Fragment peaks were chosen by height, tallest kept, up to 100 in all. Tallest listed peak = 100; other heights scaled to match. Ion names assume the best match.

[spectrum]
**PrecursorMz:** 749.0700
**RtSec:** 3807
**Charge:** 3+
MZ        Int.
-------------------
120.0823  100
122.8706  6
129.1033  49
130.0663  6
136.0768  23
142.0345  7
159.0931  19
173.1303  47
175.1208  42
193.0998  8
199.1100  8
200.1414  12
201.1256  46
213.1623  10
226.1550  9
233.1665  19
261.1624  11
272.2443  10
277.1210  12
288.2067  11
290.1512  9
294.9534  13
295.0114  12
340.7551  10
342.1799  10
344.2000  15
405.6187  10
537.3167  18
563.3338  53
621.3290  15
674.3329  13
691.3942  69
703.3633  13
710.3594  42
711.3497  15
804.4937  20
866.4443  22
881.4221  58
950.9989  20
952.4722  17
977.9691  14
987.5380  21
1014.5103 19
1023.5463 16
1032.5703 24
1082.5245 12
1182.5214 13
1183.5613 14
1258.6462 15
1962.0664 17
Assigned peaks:
y1 +R: 175.1208
y2 +I: 288.2067
y4 +FQ: 563.3338
y5 +Q: 691.3942
y6 +L: 804.4937
y8 +NN: 1032.5703
y10 +PE: 1258.6462
y11^2 +F: 703.3633
b2 +IS: 201.1256
b8: 987.5380
y10-NH3^2: 621.3290
a2: 173.1303
int. KP: 226.1550
int. NNL: 342.1799
int. PVF: 344.2000
imm F: 120.0823
imm W: 159.0931
Ranked matches:
* ISWEKPVFPENNLQFQIR (90%)
Modifications: none | Formula: C105H157N27O28 | Calculated monoisotopic mass: 2244.1691 Da | Precursor mass error: +8.5 ppm | Backbone bonds with an ion: 9 of 17 | Taxon: Homo sapiens | Precursor neutral mass: 2244.188 Da

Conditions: The specimen is from Homo sapiens. Cleavage enzyme: trypsin. How were the ions fragmented? By HCD.